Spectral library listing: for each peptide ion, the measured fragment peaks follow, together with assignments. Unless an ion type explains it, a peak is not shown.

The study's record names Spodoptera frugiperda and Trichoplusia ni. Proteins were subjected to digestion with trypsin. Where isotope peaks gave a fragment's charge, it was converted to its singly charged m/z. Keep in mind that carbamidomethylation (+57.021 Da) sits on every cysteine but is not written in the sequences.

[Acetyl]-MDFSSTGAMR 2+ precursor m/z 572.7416
120.0811 [53] "immonium F" / 146.0638 [13] "a1+" / 174.0586 [21] "b1+" / 175.1185 [9] "y1+" / 235.1076 [27] "internal-FS"
263.1032 [6] "internal-DF" / 289.0856 [20] "b2+" / 332.1249 [2] "internal-DFS-H2O" / 350.1349 [5] "internal-DFS" / 408.1635 [4] "a3+"
434.2192 [16] "y4+" / 436.1555 [6] "b3+" / 535.2653 [17] "y5+" / 622.2996 [42] "y6+" / 691.3253 [6] "y7-H2O+"
709.3309 [100] "y7+" / 856.3974 [26] "y8+" / 953.4112 [4] "y9-H2O+" / 971.4232 [33] "y9+"
Probability correct: 99%

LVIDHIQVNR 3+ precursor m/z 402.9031
158.0925 [2] "y1-NH3+" / 175.1192 [14] "y1+" / 185.1651 [61] "a2+" / 213.1599 [11] "b2+" / 223.1557 [10] "internal-HI-CO"
225.0986 [6] "internal-DH-CO" / 242.1501 [2] "internal-IQ" / 251.1504 [9] "internal-HI" / 253.0941 [27] "internal-DH" / 272.1355 [5] "y2-NH3+"
289.1626 [6] "y2+" / 366.1775 [37] "internal-IDH" / 371.2052 [2] "y3-NH3+" / 388.2309 [17] "y3+" / 465.2492 [6] "internal-VIDH"
479.2597 [9] "internal-IDHI" / 494.2374 [2] "internal-DHIQ" / 499.2641 [9] "y4-NH3+" / 516.2892 [87] "y4+" / 578.3282 [5] "b5+"
612.3486 [3] "y5-NH3+" / 629.3740 [91] "y5+" / 749.4108 [4] "y6-NH3+" / 766.4329 [100] "y6+" / 863.4454 [13] "y7-H2O+"
864.4374 [2] "y7-NH3+" / 881.4599 [83] "y7+" / 976.5309 [19] "y8-H2O+" / 994.5448 [39] "y8+" / 1093.6127 [20] "y9+"
Probability correct: 99%

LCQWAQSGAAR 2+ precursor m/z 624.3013
133.0428 [3] "immonium C(cam)" / 159.0927 [3] "immonium W" / 175.1190 [14] "y1+" / 246.1275 [6] "a2+" / 246.1557 [4] "y2+"
274.1233 [28] "b2+" / 289.0974 [14] "internal-CQ" / 374.2130 [5] "y4+" / 402.1814 [15] "b3+" / 461.2458 [28] "y5+"
475.1748 [4] "internal-CQW" / 478.7382 [15] "y9-H2O++" / 589.3008 [31] "y6+" / 660.3444 [75] "y7+" / 846.4225 [100] "y8+"
957.4591 [7] "y9-NH3+" / 974.4815 [97] "y9+"
Probability correct: 99%

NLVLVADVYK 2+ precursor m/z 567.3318
129.1022 [2] "y1-H2O+" / 136.0758 [4] "immonium Y" / 143.1182 [13] "internal-VA-CO" / 147.1125 [5] "y1+" / 171.1132 [11] "internal-VA"
185.1651 [6] "internal-LV-CO" / 200.1394 [91] "a2+" / 213.1607 [10] "internal-LV" / 228.1352 [46] "b2+" / 286.1415 [9] "internal-VAD"
310.1773 [20] "y2+" / 327.2045 [33] "b3+" / 399.2241 [14] "internal-LVAD" / 409.2453 [5] "y3+" / 524.2740 [5] "y4+"
595.3098 [16] "y5+" / 694.3736 [31] "y6+" / 807.4620 [100] "y7+" / 906.5335 [74] "y8+"
Probability correct: 99%

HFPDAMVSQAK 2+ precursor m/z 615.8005
120.0808 [2] "immonium F" / 129.1021 [4] "y1-H2O+" / 130.0861 [2] "y1-NH3+" / 147.1127 [4] "y1+" / 200.1401 [10] "y2-H2O+"
213.0862 [2] "internal-PD" / 218.1499 [7] "y2+" / 257.1399 [54] "a2+" / 284.1259 [3] "internal-PDA" / 285.1350 [64] "b2+"
415.1650 [2] "internal-PDAM" / 433.2409 [9] "y4+" / 473.7346 [3] "y9++" / 699.2961 [3] "b6+" / 734.3908 [8] "y7+"
946.4687 [100] "y9+" / 1093.5327 [7] "y10+"
Probability correct: 99%

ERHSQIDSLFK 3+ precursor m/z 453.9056
120.0811 [88] "immonium F" / 129.1024 [64] "y1-H2O+" / 130.0866 [59] "y1-NH3+" / 147.1129 [76] "y1+" / 173.1284 [7] "internal-SL-CO"
183.1127 [15] "internal-SL-H2O" / 201.1235 [21] "internal-SL" / 212.1092 [17] "b3++" / 216.0986 [7] "internal-SQ" / 255.6287 [8] "b4++"
269.1228 [14] "b2-NH3+" / 286.1478 [32] "b2+" / 294.1812 [46] "y2+" / 296.6513 [21] "y5-NH3++" / 298.1402 [22] "internal-IDS-H2O"
316.1496 [9] "internal-IDS" / 319.6532 [36] "b5++" / 405.1983 [6] "b3-H2O+" / 423.2103 [35] "b3+" / 447.9059 [6] "precursor-H2O+++"
492.2307 [22] "b4-H2O+" / 494.2975 [23] "y4+" / 510.2422 [22] "b4+" / 533.7631 [8] "b9++" / 609.3260 [77] "y5+"
610.3021 [34] "a5+" / 620.2923 [48] "b5-H2O+" / 638.2987 [53] "b5+" / 722.4044 [60] "y6+" / 833.4464 [6] "y7-NH3+"
848.4023 [24] "b7-H2O+" / 866.4093 [54] "b7+" / 935.4342 [100] "b8-H2O+" / 953.4457 [98] "b8+" / 1038.5336 [17] "a9+"
1048.5006 [5] "b9-H2O+" / 1066.5344 [25] "b9+"
Probability correct: 99%